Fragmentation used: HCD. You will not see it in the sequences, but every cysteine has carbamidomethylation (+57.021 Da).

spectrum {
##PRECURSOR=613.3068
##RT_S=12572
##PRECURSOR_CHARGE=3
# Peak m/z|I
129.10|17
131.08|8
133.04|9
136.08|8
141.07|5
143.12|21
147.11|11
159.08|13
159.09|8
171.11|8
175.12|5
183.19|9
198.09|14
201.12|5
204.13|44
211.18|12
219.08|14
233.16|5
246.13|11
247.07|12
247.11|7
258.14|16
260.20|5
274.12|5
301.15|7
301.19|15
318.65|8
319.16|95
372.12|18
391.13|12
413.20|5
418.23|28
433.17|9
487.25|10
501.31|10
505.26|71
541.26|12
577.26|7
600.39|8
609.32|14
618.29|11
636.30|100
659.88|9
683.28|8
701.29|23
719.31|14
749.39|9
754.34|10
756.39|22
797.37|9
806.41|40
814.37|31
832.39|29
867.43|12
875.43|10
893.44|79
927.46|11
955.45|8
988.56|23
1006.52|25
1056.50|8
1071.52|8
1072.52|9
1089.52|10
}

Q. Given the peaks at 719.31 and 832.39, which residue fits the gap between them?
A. Between the peaks lies a gap of 113.08, matching leucine or isoleucine (L/I), for which the residue mass is 113.08.

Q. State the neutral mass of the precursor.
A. From (m/z − 1.00728) × 3 we get 1836.899 Da.

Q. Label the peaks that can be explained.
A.
ion	m/z
y1	147.11
y2	204.13
y3	319.16
y4	418.23
y5	505.26
y6	636.30
y6 2+	318.65
y7	749.39
y8	806.41
y9	893.44
y10	1006.52
b2	159.08
b7	719.31
b8	832.39
b11	1089.52
y1-H2O	129.10
y5-H2O	487.25
y6-H2O	618.29
y9-H2O	875.43
b2-H2O	141.07
b3-H2O	198.09
b6-H2O	541.26
b7-H2O	701.29
b8-H2O	814.37
b9-H2O	927.46
a2	131.08
internal GL-CO	143.12
internal GL	171.11
internal LS	201.12
internal MS	219.08
internal CI-CO	246.13
internal LSG	258.14
internal CI	274.12
internal TEC	391.13
internal MSVN(deam)	433.17
Imm-C(cam)	133.04

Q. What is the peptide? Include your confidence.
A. GTGLTECILSGIMSVN(deam)GK
Chance of being right: 99%

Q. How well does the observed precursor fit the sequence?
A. Expected m/z 613.3060; deviation +1.3 ppm.